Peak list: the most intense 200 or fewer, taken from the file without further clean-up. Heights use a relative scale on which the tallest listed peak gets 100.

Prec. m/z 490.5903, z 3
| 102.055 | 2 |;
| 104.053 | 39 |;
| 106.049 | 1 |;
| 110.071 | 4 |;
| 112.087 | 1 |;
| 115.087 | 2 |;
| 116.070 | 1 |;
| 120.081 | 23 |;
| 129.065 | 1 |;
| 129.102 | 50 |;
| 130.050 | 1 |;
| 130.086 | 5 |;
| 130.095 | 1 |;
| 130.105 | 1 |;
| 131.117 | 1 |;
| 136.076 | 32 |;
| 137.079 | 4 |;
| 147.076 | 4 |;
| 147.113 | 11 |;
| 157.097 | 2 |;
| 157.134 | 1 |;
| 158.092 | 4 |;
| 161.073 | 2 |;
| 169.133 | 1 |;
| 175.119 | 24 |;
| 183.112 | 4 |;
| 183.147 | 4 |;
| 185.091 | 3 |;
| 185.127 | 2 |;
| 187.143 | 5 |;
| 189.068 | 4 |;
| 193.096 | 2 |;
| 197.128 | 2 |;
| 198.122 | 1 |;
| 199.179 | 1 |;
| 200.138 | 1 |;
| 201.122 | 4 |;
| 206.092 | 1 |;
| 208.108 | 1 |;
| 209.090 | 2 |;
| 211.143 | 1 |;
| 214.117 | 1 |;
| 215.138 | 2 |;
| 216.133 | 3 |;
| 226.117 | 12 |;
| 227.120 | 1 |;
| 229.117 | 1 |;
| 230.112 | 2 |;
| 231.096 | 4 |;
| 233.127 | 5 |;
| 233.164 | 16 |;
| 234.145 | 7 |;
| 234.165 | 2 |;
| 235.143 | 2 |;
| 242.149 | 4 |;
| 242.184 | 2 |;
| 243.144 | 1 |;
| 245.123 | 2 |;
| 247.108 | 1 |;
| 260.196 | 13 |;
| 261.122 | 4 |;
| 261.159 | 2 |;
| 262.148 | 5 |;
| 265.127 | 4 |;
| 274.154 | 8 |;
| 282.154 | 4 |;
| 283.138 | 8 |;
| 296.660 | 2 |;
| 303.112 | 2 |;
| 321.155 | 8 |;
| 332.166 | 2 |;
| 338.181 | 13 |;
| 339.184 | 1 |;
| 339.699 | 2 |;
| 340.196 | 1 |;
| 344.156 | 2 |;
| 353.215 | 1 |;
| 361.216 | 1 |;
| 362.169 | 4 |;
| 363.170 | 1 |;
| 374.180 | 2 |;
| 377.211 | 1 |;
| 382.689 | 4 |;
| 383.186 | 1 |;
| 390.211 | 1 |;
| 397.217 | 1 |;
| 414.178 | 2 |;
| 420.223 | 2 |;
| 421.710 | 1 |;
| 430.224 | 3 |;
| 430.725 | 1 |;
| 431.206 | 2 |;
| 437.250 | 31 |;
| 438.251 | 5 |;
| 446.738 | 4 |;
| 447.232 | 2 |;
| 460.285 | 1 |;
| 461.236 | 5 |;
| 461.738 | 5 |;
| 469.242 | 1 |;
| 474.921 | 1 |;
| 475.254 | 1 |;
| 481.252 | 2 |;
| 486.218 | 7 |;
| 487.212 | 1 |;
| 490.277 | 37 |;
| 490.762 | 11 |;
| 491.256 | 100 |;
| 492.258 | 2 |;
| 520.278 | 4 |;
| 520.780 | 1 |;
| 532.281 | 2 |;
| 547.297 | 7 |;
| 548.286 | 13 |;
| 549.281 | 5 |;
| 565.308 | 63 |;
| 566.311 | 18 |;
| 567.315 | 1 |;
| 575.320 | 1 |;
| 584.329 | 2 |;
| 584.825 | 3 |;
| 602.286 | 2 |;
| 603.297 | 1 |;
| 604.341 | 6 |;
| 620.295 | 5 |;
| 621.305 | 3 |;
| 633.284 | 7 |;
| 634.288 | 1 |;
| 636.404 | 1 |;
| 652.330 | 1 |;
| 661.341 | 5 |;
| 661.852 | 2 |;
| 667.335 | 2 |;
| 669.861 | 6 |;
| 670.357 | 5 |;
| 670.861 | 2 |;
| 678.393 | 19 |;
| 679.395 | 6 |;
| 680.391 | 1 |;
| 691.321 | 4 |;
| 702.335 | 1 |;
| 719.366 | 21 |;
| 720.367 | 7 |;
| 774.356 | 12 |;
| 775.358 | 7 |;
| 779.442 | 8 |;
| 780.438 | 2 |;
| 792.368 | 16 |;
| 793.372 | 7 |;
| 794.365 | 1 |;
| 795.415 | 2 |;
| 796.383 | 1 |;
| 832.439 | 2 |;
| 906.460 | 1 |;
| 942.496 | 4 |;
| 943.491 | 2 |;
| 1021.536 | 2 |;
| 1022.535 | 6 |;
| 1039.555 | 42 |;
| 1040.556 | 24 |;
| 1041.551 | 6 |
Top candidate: MGNKPYTIQVYR (99%)
Modified residues: none
Formula: C66H104N18O18S
Calculated monoisotopic mass: 1468.7497 Da
Mass error: -0.4 ppm
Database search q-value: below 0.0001
From protein: Cation-transporting ATPase (NEZAVI_LOCUS261, A0A9P0H1E2)
Organism: Nezara viridula
Measured neutral mass: 1468.749 Da
Identified fragments: 175.12 y1 +R, 338.18 y2 +Y, 437.25 y3 +V, 565.31 y4 +Q, 678.39 y5 +I, 339.70 y5²⁺, 779.44 y6 +T, 942.50 y7 +Y, 1039.56 y8 +P, 520.28 y8²⁺, 584.33 y9²⁺ +K, 669.86 y11²⁺ +GN, 189.07 b2 +MG, 303.11 b3 +N, 431.21 b4 +K, 691.32 b6 +PY, 792.37 b7 +T, 158.09 y1-NH3, 321.16 y2-NH3, 420.22 y3-NH3, 547.30 y4-H2O, 548.29 y4-NH3, 1021.54 y8-H2O, 1022.54 y8-NH3, 575.32 y9-H2O²⁺, 661.34 y11-NH3²⁺, 414.18 b4-NH3, 774.36 b7-H2O, 161.07 a2, 187.14 int TI-CO, 197.13 int TI-H2O, 215.14 int TI, 233.13 int PY-CO, 242.15 int IQ, 243.14 int NK, 261.12 int PY, 340.20 int NKP, 362.17 int PYT, 397.22 int GNKP, 475.25 int PYTI, 104.05 immonium M, 112.09 immonium R-NH3, 136.08 immonium Y, 137.08 immonium Y+i, 339.18 y2+i, 363.17 int PYT+i, 438.25 y3+i, 520.78 y8²⁺+i, 566.31 y4+i, 567.32 y4+2i, 670.36 y11²⁺+i, 670.86 y11²⁺+2i, 679.40 y5+i, 775.36 b7-H2O+i, 793.37 b7+i, 943.49 y7+i, 1040.56 y8+i, 1041.55 y8+2i

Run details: The sample material stems from Nezara viridula. Sample conditions: material: salivary glands; sex and stage: mature female; extract: soluble protein extract, trypsin digest. The digesting enzyme was trypsin. The mass spectrometer used for acquisition was Q Exactive Plus.